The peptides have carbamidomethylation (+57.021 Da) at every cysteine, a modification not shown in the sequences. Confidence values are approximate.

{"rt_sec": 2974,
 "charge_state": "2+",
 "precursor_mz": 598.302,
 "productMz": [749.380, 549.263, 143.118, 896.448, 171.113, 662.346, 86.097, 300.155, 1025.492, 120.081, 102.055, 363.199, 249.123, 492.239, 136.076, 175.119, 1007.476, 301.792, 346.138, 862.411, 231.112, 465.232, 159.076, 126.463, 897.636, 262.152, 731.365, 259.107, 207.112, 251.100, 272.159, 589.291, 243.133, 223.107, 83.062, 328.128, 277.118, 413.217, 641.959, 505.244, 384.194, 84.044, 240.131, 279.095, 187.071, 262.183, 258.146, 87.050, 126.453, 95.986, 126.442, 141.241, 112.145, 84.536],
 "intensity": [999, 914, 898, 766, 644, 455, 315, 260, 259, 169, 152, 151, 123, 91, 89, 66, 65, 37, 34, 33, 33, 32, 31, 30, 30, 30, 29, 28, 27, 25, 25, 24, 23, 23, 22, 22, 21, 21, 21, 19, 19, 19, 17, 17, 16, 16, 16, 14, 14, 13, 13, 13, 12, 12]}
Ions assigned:
- imm(E-H2O), 84.04
- imm(L/I), 86.10
- imm(E), 102.06
- imm(F), 120.08
- a(2), 143.12
- int. GE-CO, 159.08
- b(2), 171.11
- y(1), 175.12
- int. GE, 187.07
- int. LE, 243.13
- int. EF-CO, 249.12
- int. SLG, 258.15
- int. EF-H2O, 259.11
- y(2), 262.15
- a(3), 272.16
- int. EF, 277.12
- b(3), 300.16
- y(3), 363.20
- y(4), 492.24
- y(5), 549.26
- prec-H2O^2, 589.29
- y(6), 662.35
- y(7)-H2O, 731.37
- y(7), 749.38
- y(8), 896.45
- y(9)-H2O, 1007.48
- y(9), 1025.49
Match: GLEFSLGETSR (0.99)
Matched intensity: 91%
Backbone bonds with an ion: 9 of 10
Protein match: Amidase domain-containing protein (SMACR_06652, A0A8S8ZT50)

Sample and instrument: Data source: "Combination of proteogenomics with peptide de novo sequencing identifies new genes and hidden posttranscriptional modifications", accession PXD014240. Source species: Sordaria macrospora. Experimental condition: strain: R19027 (wild type); genotype: wild type; genome: PRJNA391581; material: mycelium; time: 7 days; medium: BMM liquid medium; method: trypsin digestion, pH 8. The proteins underwent trypsin digestion.